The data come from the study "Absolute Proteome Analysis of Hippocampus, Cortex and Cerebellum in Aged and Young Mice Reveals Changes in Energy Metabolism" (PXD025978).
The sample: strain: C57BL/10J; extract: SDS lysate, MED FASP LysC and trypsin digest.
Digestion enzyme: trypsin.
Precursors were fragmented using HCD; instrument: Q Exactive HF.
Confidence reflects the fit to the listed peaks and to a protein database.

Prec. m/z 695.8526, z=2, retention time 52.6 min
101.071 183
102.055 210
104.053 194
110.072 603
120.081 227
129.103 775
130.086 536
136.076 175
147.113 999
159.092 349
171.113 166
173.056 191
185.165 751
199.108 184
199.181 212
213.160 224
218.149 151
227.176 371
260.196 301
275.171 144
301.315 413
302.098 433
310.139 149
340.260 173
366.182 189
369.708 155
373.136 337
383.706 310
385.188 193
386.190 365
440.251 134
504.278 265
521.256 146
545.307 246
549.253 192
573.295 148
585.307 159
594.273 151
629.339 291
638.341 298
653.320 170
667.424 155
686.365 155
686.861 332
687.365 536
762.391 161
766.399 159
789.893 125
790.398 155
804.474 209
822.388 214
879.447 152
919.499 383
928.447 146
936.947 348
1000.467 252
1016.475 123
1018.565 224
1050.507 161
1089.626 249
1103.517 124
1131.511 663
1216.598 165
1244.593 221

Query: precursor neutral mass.
The neutral mass is 1389.691 Da, from (m/z − 1.00728) × 2.

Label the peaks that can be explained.
  147.113 y1
  260.196 y2
  804.474 y7
  919.499 y8
  1018.565 y9
  545.307 y10++
  638.341 y12++
  173.056 b2
  302.098 b3
  373.136 b4
  1000.467 b10
  1131.511 b11
  1244.593 b12
  129.103 y1-H2O
  130.086 y1-NH3
  629.339 y12-H2O++
  1103.517 a11
  1216.598 a12
  102.055 imm. E
  104.053 imm. M

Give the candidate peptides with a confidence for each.
DGEAVDGRSLMIK (almost certain, 99%)

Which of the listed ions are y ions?
y1, y2, y7, y8, y9, y10 and y12.